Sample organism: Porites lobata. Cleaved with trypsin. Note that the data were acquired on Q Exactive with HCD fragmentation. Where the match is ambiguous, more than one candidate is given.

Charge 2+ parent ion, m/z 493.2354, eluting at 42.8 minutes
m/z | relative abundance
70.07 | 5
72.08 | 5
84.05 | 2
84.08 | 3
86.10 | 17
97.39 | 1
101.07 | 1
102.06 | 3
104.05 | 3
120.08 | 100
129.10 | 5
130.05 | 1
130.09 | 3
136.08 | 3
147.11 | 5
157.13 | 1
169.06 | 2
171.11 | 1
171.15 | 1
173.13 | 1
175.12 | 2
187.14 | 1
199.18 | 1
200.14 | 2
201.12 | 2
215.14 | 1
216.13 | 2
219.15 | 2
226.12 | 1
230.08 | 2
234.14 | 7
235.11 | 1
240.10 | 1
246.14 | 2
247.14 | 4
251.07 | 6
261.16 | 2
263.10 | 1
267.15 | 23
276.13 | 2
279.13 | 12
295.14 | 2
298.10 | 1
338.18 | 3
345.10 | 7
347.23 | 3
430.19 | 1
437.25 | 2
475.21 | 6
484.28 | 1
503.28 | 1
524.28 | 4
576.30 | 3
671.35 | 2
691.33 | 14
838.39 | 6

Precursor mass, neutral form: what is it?
Take the m/z, subtract 1.00728, multiply what remains by 2, and you get 984.456 Da.

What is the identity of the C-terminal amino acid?
K (lysine).

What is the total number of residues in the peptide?
Residues: 8.

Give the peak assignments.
{"y_1": 147.11, "y_2": 234.14, "y_3": 347.23, "y_5": 576.30, "y_6": 691.33, "y_7": 838.39, "b_2": 295.14, "y_1-H2O": 129.10, "y_1-NH3": 130.09, "y_2-H2O": 216.13, "a_2": 267.15, "int(IS-CO)": 173.13, "int(IS)": 201.12, "int(DN)": 230.08, "int(FD-CO)": 235.11, "int(FD)": 263.10, "int(DND)": 345.10, "int(NDIS)": 430.19, "imm. K-NH3": 84.08, "imm. L/I": 86.10, "imm. F": 120.08}

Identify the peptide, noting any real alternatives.
FFDNDISK
Confidence: 0.99